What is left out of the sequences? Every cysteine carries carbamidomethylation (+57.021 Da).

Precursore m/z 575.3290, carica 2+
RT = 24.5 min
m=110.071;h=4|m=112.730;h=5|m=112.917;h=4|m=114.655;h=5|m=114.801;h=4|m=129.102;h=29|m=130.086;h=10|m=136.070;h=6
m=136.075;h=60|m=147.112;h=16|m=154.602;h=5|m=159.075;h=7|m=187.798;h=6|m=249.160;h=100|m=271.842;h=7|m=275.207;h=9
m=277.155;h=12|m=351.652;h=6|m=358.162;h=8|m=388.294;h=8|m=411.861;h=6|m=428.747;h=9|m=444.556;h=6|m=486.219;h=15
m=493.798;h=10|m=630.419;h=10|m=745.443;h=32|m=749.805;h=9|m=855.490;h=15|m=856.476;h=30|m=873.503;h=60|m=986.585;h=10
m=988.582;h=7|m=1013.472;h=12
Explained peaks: 249.16 [a2+], 136.08 [Y immonium], 873.50 [y7+], 745.44 [y6+], 856.48 [y7-NH3+], 129.10 [y1-H2O+], 147.11 [y1+], 855.49 [y7-H2O+], 486.22 [int. QDIE], 277.16 [b2+], 630.42 [y5+], 130.09 [y1-NH3+], 493.80 [y8++], 986.59 [y8+], 275.21 [y2+], 358.16 [int. DIE], 388.29 [y3+]
First choice: YIQDIEIKK (near certain, 99%)
Modifications: none
Formula: C53H88N12O16
Calculated mass: 1148.6441 Da
Error: -0.6 ppm
Matched intensity: 80%
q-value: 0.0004
Organism: Flavobacterium johnsoniae
Neutral mass: 1148.643 Da

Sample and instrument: The sample was obtained from Flavobacterium johnsoniae UW101. Sample details: strain: UW101; extract: SDS-PAGE gel bands, trypsin digest. The digest was prepared with trypsin. MS instrument: Orbitrap Fusion Lumos.